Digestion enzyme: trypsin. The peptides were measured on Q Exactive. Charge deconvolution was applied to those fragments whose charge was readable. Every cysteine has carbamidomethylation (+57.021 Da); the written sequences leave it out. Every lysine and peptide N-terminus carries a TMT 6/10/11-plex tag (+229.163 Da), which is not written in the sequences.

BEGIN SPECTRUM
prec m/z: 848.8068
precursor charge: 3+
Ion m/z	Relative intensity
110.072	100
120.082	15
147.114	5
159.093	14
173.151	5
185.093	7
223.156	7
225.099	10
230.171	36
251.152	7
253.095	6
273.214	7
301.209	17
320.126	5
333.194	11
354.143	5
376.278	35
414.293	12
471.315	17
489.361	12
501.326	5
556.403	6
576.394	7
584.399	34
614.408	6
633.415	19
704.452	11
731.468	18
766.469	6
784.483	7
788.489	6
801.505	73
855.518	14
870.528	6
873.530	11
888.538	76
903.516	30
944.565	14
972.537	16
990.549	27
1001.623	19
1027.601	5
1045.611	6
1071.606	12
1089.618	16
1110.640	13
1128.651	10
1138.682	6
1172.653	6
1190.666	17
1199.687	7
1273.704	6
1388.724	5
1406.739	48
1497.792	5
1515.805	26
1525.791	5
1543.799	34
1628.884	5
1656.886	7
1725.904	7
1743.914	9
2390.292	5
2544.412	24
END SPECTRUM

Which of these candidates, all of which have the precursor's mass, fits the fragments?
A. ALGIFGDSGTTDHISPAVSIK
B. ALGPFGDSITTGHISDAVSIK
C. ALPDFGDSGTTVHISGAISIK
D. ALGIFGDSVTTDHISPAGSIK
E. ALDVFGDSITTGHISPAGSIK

Answer: D

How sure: firm
Peak identities:
376.278  y1
489.361  y2
576.394  y3
633.415  y4
704.452  y5
801.505  y6
888.538  y7
1001.623  y8
1138.682  y9
301.209  b1
414.293  b2
471.315  b3
584.399  b4
731.468  b5
788.489  b6
903.516  b7
990.549  b8
1089.618  b9
1190.666  b10
1406.739  b12
1543.799  b13
1656.886  b14
1743.914  b15
784.483  y6-NH3
870.528  y7-H2O
972.537  b8-H2O
1071.606  b9-H2O
1172.653  b10-H2O
1273.704  b11-H2O
1388.724  b12-H2O
1525.791  b13-H2O
1725.904  b15-H2O
273.214  a1
556.403  a4
1515.805  a13
1628.884  a14
2544.412  prec
185.093  SP internal
223.156  HI-CO internal
225.099  DH-CO internal
251.152  HI internal
253.095  DH internal
320.126  FGD internal
354.143  TDH internal
110.072  immonium H
120.082  immonium F
230.171  intact tag